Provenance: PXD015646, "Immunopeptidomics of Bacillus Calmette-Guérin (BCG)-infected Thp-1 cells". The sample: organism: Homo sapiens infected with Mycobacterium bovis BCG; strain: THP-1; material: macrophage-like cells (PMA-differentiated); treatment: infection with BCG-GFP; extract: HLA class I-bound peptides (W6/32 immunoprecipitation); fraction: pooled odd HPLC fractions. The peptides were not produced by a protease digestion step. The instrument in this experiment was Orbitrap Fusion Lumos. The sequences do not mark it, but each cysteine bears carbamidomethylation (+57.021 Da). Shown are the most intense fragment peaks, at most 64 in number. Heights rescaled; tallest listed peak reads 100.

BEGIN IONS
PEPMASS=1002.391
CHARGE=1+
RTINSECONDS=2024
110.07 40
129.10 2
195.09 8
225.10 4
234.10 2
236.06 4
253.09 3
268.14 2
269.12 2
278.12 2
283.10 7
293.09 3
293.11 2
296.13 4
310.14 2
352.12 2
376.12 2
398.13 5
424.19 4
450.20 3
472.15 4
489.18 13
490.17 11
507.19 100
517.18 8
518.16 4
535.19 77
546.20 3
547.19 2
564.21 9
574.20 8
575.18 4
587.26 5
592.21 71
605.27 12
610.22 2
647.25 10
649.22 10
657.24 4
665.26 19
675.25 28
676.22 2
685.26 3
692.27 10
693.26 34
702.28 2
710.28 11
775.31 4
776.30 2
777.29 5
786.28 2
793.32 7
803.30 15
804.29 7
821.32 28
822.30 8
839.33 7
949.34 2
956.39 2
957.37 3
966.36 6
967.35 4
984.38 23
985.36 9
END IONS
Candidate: (-17.03)-QGNDHGTQY (0.99)
Modifications: cyclisation to pyroglutamate on the N-terminus
Intensity explained: 79%
Protein match: Mitochondrial peptide methionine sulfoxide reductase (MSRA, Q9UJ68)
Marked peaks: 310.14 (y2); 605.27 (y5); 283.10 (b3); 398.13 (b4); 535.19 (b5); 592.21 (b6); 693.26 (b7); 821.32 (b8); 450.20 (y4-H2O); 587.26 (y5-H2O); 702.28 (y6-H2O); 517.18 (b5-H2O); 518.16 (b5-NH3); 574.20 (b6-H2O); 575.18 (b6-NH3); 675.25 (b7-H2O); 676.22 (b7-NH3); 803.30 (b8-H2O); 804.29 (b8-NH3); 507.19 (a5); 564.21 (a6); 665.26 (a7); 793.32 (a8); 984.38 (precursor-H2O); 985.36 (precursor-NH3); 195.09 (internal HG); 225.10 (internal DH-CO); 253.09 (internal DH); 278.12 (internal HGT-H2O); 296.13 (internal HGT); 424.19 (internal HGTQ); 110.07 (imm H)